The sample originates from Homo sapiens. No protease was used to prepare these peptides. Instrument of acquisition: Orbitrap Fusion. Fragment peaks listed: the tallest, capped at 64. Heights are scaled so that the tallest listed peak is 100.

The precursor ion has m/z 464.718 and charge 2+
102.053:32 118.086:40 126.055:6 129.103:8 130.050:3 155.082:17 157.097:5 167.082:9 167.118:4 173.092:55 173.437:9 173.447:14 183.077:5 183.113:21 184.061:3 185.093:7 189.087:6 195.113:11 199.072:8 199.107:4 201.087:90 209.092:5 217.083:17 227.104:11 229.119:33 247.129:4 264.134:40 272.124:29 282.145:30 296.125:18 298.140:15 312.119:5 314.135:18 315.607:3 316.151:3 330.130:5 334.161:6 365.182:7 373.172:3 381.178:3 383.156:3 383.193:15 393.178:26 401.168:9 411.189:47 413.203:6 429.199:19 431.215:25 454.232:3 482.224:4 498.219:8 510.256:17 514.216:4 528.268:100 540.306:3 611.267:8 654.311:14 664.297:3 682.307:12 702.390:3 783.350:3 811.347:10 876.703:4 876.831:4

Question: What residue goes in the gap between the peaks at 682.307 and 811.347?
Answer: They sit 129.040 apart, and that matches glutamate (E) (residue mass 129.043).

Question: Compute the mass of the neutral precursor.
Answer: The value is 927.421 Da, the product of (m/z − 1.00728) and 2.

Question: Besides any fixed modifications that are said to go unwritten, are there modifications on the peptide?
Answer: No reportable modification.

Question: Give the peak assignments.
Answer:
y1	118.086
y2	247.129
y3	334.161
y4	431.215
y5	528.268
b2	201.087
b3	272.124
b4	401.168
b5	498.219
b7	682.307
b8	811.347
y2-H2O	229.119
y3-H2O	316.151
y4-H2O	413.203
y5-H2O	510.256
b2-H2O	183.077
b4-H2O	383.156
b7-H2O	664.297
a2	173.092
a4	373.172
a7	654.311
a8	783.350
int. PS-CO	157.097
int. PS-H2O	167.082
int. PP-CO	167.118
int. PS	185.093
int. SE-CO	189.087
int. PP	195.113
int. SE-H2O	199.072
int. EP-CO	199.107
int. EP-H2O	209.092
int. SE	217.083
int. EP	227.104
int. PPS-H2O	264.134
int. PPS	282.145
int. PSE-H2O	296.125
int. AEP	298.140
int. EAE-H2O	312.119
int. PSE	314.135
int. EAE	330.130
int. EPPS	411.189

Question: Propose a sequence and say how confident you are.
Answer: AEAEPPSEV - near certain

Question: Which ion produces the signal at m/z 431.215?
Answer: The peak at m/z 431.215 belongs to y4, i.e. the last 4 residues (PSEV), charge 1+.

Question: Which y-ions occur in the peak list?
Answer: y1, y2, y3, y4 and y5.